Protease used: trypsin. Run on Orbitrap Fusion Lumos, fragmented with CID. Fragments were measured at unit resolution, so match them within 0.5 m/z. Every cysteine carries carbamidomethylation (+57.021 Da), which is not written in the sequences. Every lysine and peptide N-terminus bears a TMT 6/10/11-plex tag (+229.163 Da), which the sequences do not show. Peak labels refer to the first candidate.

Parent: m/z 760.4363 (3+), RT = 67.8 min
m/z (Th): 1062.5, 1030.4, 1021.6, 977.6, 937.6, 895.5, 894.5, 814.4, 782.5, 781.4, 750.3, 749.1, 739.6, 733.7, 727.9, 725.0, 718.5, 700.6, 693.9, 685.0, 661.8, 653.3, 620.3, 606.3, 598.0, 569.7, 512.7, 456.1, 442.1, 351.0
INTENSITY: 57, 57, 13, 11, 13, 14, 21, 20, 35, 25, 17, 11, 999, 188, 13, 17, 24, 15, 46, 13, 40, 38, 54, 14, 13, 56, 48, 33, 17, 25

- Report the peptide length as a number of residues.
  Length: 15 residues.

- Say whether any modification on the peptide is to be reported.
  Yes, the peptide has oxidation on M8.

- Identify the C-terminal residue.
  R, arginine.

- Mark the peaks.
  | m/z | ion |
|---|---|
| 653.3 | y5 |
| 781.4 | y6 +Q |
| 894.5 | y7 +I |
| 351.0 | b2^2 +LK |
| 456.1 | b4^2 +PL |
| 569.7 | b6^2 +LN |
| 733.7 | y12-17^2 |
| 895.5 | y7 13C |

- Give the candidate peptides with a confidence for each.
  LKPLLNTM[+15.9949]IQSNYNR - 99%

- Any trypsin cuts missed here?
  None were missed.